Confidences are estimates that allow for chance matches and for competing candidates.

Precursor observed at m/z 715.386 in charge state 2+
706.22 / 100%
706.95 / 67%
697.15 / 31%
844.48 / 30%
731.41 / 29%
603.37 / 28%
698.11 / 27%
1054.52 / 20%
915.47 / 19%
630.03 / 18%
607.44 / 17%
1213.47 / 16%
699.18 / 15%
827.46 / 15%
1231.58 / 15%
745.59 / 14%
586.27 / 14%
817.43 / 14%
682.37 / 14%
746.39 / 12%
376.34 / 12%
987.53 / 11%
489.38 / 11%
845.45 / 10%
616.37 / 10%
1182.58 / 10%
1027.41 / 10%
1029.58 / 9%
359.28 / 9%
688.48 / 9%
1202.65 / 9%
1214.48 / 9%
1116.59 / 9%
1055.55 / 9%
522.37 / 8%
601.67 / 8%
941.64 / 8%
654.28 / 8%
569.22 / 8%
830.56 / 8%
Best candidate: VVDSNALQNIQTK [secure]
Modified residues: none; Molecular formula: C60H104N18O22; Monoisotopic mass: 1428.7573 Da; Explained intensity: 54%; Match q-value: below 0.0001; Measured neutral mass: 1428.757 Da; Order taken from the database: T12-K13
What each peak is:
y3-NH3	359.28
y3	376.34
y4	489.38
b6-NH3	569.22
b6	586.27
y5	603.37
y11^2+	616.37
b7-NH3	682.37
precursor-H2O^2+	706.22
y6	731.41
b8	827.46
y7	844.48
y7 isotope	845.45
y8	915.47
y9	1029.58
b10	1054.52
b10 isotope	1055.55
y10	1116.59
b11	1182.58
y11	1231.58

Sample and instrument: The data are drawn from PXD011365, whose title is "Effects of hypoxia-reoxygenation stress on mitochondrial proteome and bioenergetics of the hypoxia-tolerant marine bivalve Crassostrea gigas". Taxonomy: Magallana gigas. Digestion was done with trypsin. MS2 resolution: low (0.5 m/z tolerance).